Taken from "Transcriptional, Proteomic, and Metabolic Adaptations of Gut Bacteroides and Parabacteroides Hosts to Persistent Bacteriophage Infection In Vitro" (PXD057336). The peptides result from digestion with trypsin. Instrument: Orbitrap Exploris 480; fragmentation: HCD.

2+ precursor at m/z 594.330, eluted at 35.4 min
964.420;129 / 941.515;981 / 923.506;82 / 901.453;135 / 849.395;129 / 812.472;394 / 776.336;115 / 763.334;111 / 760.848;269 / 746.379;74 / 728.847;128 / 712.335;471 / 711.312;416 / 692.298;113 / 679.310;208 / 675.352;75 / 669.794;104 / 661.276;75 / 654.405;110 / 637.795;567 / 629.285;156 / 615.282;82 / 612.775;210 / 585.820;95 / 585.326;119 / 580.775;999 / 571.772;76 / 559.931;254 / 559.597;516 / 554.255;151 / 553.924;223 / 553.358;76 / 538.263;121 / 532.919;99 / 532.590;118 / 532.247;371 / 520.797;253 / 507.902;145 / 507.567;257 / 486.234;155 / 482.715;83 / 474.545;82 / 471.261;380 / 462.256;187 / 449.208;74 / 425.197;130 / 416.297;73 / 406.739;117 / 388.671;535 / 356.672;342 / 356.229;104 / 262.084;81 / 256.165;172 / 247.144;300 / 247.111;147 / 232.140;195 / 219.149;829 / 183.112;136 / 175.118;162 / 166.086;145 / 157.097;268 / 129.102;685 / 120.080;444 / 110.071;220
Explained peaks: [(110.071, "Imm-H"), (120.080, "Imm-F"), (175.118, "y1"), (219.149, "a2"), (247.144, "b2"), (406.739, "y7(2+)"), (416.297, "y3"), (462.256, "y8-H2O(2+)"), (471.261, "y8(2+)"), (520.797, "y9(2+)"), (553.358, "y4"), (585.326, "p-H2O(2+)"), (585.820, "p-NH3(2+)"), (654.405, "y5"), (812.472, "y7"), (923.506, "y8-H2O"), (941.515, "y8")]
Leading candidate: FVEGTTHLKR
Reliability: 99%
Modifications: none
Monoisotopic mass: 1186.6459 Da
Share of listed intensity explained: 32%
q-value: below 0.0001
Precursor neutral mass: 1186.645 Da